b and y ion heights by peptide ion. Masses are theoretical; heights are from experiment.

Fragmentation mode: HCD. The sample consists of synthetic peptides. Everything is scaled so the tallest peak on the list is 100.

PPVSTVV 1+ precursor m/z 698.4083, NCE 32
	118.0863/4 [y1]
	294.1812/16 [b3]
	318.2024/100 [y3]
	381.2133/58 [b4]
	405.2344/47 [y4]
	482.2609/11 [b5]
	581.3293/38 [b6]
	601.3555/49 [y6]

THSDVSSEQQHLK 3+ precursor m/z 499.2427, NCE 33
	147.1128/33 [y1]
	239.1139/100 [b2]
	260.1969/28 [y2]
	270.6243/1 [b5^2]
	314.1403/6 [b6^2]
	326.1459/12 [b3]
	327.1901/5 [y5^2]
	391.7114/5 [y6^2]
	397.2558/33 [y3]
	422.1776/2 [b8^2]
	435.2274/18 [y7^2]
	441.1729/50 [b4]
	478.7434/18 [y8^2]
	486.2069/1 [b9^2]
	525.3143/22 [y4]
	528.2776/11 [y9^2]
	540.2413/57 [b5]
	550.2361/1 [b10^2]
	585.7911/4 [y10^2]
	618.7656/7 [b11^2]
	627.2733/19 [b6]
	629.3071/27 [y11^2]
	653.3729/35 [y5]
	675.3077/2 [b12^2]
	697.8366/4 [y12^2]
	714.3053/10 [b7]
	782.4155/24 [y6]
	843.3479/7 [b8]
	869.4476/29 [y7]
	956.4796/26 [y8]
	971.4065/4 [b9]
	1055.5480/2 [y9]
	1099.4651/6 [b10]

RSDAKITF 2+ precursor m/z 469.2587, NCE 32
	166.0863/36 [y1]
	267.1339/68 [y2]
	279.6534/4 [b5^2]
	336.1954/20 [b6^2]
	359.1674/29 [b3]
	386.7192/23 [b7^2]
	430.2045/25 [b4]
	558.2994/100 [b5]
	671.3835/37 [b6]

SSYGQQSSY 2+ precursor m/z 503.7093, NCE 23
	175.0713/24 [b2]
	182.0812/100 [y1]
	269.1132/44 [y2]
	338.1347/9 [b3]
	356.1452/16 [y3]
	395.1561/11 [b4]
	484.2038/25 [y4]
	523.2147/14 [b5]
	612.2624/2 [y5]
	651.2733/24 [b6]
	669.2839/6 [y6]
	738.3053/16 [b7]
	825.3373/21 [b8]
	832.3472/6 [y7]

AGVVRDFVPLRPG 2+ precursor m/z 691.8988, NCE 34
	173.0921/50 [y2]
	228.1343/38 [b3]
	327.2027/5 [b4]
	329.1932/8 [y3]
	471.2638/5 [b9^2]
	483.3038/12 [b5]
	539.3300/57 [y5]
	578.3353/4 [y10^2]
	598.3307/34 [b6]
	605.8564/100 [b11^2]
	638.3984/23 [y6]
	654.3828/6 [b12^2]
	745.3992/17 [b7]
	785.4669/47 [y7]
	844.4676/71 [b8]
	900.4938/40 [y8]
	1054.6044/18 [b10]

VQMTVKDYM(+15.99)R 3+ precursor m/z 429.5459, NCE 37
	175.1190/100 [y1]
	228.1343/32 [b2]
	322.1544/6 [y2]
	364.6734/25 [y5^2]
	414.2076/12 [y6^2]
	464.7315/7 [y7^2]
	485.2177/36 [y3]
	530.2517/3 [y8^2]
	600.2446/49 [y4]
	728.3396/38 [y5]
	827.4080/10 [y6]
	928.4557/9 [y7]

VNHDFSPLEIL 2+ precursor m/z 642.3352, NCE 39
	132.1019/26 [y1]
	245.1860/44 [y2]
	351.1775/32 [b3]
	399.1825/42 [b7^2]
	455.7245/7 [b8^2]
	466.2045/54 [b4]
	613.2729/41 [b5]
	700.3049/100 [b6]
	797.3577/7 [b7]
	910.4418/27 [b8]
	1039.4844/32 [b9]

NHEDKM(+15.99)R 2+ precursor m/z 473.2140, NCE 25
	175.1190/11 [y1]
	252.1091/93 [b2]
	322.1544/3 [y2]
	381.1517/20 [b3]
	416.1925/93 [y6^2]
	450.2493/29 [y3]
	496.1786/22 [b4]
	565.2762/29 [y4]
	624.2736/3 [b5]
	694.3188/100 [y5]